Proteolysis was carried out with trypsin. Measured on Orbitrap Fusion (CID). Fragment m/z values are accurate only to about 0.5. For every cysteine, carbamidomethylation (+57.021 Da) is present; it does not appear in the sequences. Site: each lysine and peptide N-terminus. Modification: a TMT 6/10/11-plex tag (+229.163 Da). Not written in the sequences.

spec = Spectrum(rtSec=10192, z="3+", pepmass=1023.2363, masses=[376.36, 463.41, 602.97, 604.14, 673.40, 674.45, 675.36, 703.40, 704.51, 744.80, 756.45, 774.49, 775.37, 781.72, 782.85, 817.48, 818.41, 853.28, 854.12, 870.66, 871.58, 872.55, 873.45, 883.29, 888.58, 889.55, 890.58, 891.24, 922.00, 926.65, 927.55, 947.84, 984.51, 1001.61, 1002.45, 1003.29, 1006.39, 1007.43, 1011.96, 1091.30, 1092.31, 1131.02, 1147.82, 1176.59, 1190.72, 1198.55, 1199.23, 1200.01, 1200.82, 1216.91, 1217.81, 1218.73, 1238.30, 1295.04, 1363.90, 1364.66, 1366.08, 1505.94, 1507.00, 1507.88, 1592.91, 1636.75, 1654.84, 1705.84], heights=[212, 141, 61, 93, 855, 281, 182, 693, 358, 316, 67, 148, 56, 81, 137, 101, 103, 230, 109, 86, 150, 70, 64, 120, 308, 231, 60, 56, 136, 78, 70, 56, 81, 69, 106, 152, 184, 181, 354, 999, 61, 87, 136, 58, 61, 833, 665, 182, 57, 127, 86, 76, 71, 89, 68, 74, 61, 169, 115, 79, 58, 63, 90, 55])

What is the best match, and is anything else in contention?
NIFVPFQESTIGAAFSQLNTPLSK
Confidence in the match: 99%
Next best: nothing close

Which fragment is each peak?
m/z 376.36: y(1)
m/z 463.41: y(2)
m/z 602.97: b(8)^2
m/z 673.40: y(4)
m/z 674.45: y(4)+i
m/z 703.40: b(4)
m/z 704.51: b(4)+i
m/z 756.45: y(5)-H2O
m/z 774.49: y(5)
m/z 775.37: y(5)+i
m/z 817.48: b(13)^2
m/z 853.28: b(14)^2
m/z 870.66: y(6)-H2O
m/z 871.58: y(6)-NH3
m/z 872.55: y(6)-NH3+i
m/z 888.58: y(6)
m/z 926.65: b(15)^2
m/z 947.84: b(6)
m/z 984.51: y(7)-NH3
m/z 1001.61: y(7)
m/z 1147.82: b(19)^2
m/z 1198.55: b(20)^2
m/z 1216.91: y(9)
m/z 1217.81: y(9)+i
m/z 1363.90: y(10)
m/z 1505.94: y(12) or b(11)

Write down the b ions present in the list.
b4, b6, b8, b13, b14, b15, b19 and b20.